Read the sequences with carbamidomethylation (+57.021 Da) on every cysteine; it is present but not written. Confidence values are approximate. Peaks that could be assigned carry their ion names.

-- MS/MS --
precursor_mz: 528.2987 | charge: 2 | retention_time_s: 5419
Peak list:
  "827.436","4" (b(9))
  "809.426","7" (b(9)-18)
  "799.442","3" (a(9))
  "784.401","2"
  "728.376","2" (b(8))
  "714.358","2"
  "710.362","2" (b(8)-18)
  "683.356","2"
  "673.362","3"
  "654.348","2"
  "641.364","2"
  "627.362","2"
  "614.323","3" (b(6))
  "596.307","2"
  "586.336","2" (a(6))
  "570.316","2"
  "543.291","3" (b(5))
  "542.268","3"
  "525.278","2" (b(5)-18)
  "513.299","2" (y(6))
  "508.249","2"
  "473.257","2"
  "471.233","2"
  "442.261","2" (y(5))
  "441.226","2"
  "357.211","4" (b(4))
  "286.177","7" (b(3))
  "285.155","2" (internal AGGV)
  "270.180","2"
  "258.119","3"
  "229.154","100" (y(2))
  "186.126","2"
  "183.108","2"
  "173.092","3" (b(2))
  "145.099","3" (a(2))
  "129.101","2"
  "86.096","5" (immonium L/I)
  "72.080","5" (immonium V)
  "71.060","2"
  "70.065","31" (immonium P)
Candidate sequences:
* TALAWAGGVPI 99%
Chemical formula: C50H78N12O13; Calculated mass: 1054.5811 Da; Error: +1.6 ppm; Share of listed intensity explained: 83%; Bond coverage: 7 of 10; Protein's organism: Haloferax mediterranei

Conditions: Species of origin: Haloferax mediterranei ATCC 33500. Conditions of this sample: strain: R-4 (ATCC 33500); material: membrane fraction (detergent micelles); genotype: wild type; treatment: anaerobic with 50 mM nitrate (denitrifying); time: 6 days anaerobic incubation; medium: 20% salt water with 0.5% yeast extract; extract: Triton X-100 solubilised membrane proteins; method: reversed-phase peptide LC, positive ESI QTOF, Auto MS/MS. Digested with trypsin. Dissociation method: CID.